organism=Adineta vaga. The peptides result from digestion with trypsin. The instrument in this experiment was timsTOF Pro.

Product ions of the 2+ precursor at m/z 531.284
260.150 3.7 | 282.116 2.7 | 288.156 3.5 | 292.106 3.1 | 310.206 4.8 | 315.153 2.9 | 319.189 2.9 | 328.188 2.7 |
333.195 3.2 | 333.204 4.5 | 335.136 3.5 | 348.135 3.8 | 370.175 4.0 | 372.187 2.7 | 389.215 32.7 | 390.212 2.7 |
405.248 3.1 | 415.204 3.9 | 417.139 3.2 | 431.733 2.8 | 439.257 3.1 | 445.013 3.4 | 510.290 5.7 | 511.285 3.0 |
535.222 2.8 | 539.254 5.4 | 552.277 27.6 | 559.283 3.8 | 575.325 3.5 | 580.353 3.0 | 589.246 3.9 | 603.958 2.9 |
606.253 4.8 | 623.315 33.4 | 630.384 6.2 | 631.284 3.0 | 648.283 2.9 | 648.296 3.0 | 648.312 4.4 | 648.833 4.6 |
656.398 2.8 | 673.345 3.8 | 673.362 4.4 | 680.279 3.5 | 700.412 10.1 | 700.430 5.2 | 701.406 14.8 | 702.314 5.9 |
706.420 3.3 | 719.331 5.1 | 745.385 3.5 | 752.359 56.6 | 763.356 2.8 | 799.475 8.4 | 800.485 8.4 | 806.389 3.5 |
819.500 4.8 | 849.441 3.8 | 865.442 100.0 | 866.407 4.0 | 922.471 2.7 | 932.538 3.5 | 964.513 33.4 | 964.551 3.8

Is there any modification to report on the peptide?
No modification to report.

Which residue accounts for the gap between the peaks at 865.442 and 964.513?
The gap equals 99.071 and corresponds to valine (V), which has a residue mass of 99.068.

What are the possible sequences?
1. PVLEAYGNAK, probability 0.99

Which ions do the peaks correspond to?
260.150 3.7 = none | 282.116 2.7 = none | 288.156 3.5 = none | 292.106 3.1 = none | 310.206 4.8 = none | 315.153 2.9 = none | 319.189 2.9 = none | 328.188 2.7 = none |
333.195 3.2 = none | 333.204 4.5 = none | 335.136 3.5 = internal YGN | 348.135 3.8 = none | 370.175 4.0 = none | 372.187 2.7 = y(4)-NH3 | 389.215 32.7 = y(4) | 390.212 2.7 = none |
405.248 3.1 = none | 415.204 3.9 = none | 417.139 3.2 = none | 431.733 2.8 = none | 439.257 3.1 = b(4) | 445.013 3.4 = none | 510.290 5.7 = b(5) | 511.285 3.0 = none |
535.222 2.8 = none | 539.254 5.4 = none | 552.277 27.6 = y(5) | 559.283 3.8 = none | 575.325 3.5 = none | 580.353 3.0 = none | 589.246 3.9 = none | 603.958 2.9 = none |
606.253 4.8 = none | 623.315 33.4 = y(6) | 630.384 6.2 = none | 631.284 3.0 = none | 648.283 2.9 = none | 648.296 3.0 = none | 648.312 4.4 = none | 648.833 4.6 = none |
656.398 2.8 = none | 673.345 3.8 = none | 673.362 4.4 = b(6) | 680.279 3.5 = none | 700.412 10.1 = none | 700.430 5.2 = none | 701.406 14.8 = none | 702.314 5.9 = none |
706.420 3.3 = none | 719.331 5.1 = none | 745.385 3.5 = none | 752.359 56.6 = y(7) | 763.356 2.8 = none | 799.475 8.4 = none | 800.485 8.4 = none | 806.389 3.5 = none |
819.500 4.8 = none | 849.441 3.8 = none | 865.442 100.0 = y(8) | 866.407 4.0 = none | 922.471 2.7 = none | 932.538 3.5 = none | 964.513 33.4 = y(9) | 964.551 3.8 = none

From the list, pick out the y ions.
y4, y5, y6, y7, y8 and y9.

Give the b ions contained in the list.
b4, b5 and b6.

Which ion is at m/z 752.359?
m/z 752.359 is due to y(7), that is, the last 7 residues (EAYGNAK), charge 1+.

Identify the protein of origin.
Myosin heavy chain (EDS130_LOCUS17796, A0A814KYG7, Adineta ricciae), residues 232 to 241; number of other genes with the same peptide: 47.